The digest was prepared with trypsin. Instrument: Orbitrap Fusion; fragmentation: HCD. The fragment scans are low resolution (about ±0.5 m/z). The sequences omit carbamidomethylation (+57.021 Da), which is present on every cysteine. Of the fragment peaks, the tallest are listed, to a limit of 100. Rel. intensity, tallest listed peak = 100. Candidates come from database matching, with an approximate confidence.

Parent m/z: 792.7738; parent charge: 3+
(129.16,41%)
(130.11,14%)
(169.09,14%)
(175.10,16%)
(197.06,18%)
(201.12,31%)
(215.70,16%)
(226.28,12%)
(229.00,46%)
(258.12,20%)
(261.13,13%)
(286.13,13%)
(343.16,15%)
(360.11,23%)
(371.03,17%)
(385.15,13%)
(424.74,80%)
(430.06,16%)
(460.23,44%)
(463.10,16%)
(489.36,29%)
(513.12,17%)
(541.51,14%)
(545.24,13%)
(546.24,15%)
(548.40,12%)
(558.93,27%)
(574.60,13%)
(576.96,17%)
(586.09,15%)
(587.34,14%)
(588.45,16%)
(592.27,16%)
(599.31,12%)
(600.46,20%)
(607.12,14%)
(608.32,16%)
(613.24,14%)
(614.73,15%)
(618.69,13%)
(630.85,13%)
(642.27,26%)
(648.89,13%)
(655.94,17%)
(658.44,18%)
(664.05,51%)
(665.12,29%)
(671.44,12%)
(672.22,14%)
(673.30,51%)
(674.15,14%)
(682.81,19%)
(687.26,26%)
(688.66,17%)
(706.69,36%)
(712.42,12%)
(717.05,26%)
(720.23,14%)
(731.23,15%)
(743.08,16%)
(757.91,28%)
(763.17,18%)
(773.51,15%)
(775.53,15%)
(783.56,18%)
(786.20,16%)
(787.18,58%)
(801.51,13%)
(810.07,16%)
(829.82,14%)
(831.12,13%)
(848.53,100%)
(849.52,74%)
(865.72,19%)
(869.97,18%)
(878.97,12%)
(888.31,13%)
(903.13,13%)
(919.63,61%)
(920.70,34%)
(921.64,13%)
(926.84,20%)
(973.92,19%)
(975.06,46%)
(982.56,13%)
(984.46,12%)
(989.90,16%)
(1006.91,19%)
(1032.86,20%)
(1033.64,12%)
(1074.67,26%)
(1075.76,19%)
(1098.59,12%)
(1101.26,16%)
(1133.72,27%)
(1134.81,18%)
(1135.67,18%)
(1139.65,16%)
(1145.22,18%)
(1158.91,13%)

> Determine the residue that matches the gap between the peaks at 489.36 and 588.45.
The gap equals 99.09 and corresponds to valine (V), which has a residue mass of 99.07.

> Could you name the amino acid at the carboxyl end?
K (lysine).

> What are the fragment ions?
| m/z | ion |
|---|---|
| 489.36 | y4 |
| 588.45 | y5 +V |
| 848.53 | y7 +PY |
| 424.74 | y7^2+ |
| 919.63 | y8 +A |
| 460.23 | y8^2+ |
| 1133.72 | y10 +TI |
| 1074.67 | y20^2+ |
| 343.16 | b3 +VEN |
| 545.24 | b5 +SD |
| 658.44 | b6 +I |
| 673.30 | b13^2+ |
| 129.16 | y1-18 |
| 664.05 | b13-18^2+ |
| 201.12 | a2 |
| 920.70 | y8 M+1 |
| 1134.81 | y10 M+1 |

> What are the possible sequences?
VENSDIKVGSTLTIAPYVVKDK
Posterior probability: 99%

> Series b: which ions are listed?
b3, b5, b6 and b13.

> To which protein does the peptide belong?
Methanol dehydrogenase, alpha subunit (mxaF, A0A1P8QPB7), residues 174 to 195; number of other genes with the same peptide: 1.

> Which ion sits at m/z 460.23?
The signal at m/z 460.23 is annotated y8^2+: the last 8 residues (APYVVKDK), charge 2+.

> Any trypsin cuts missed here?
missed=2; after K7 and K20.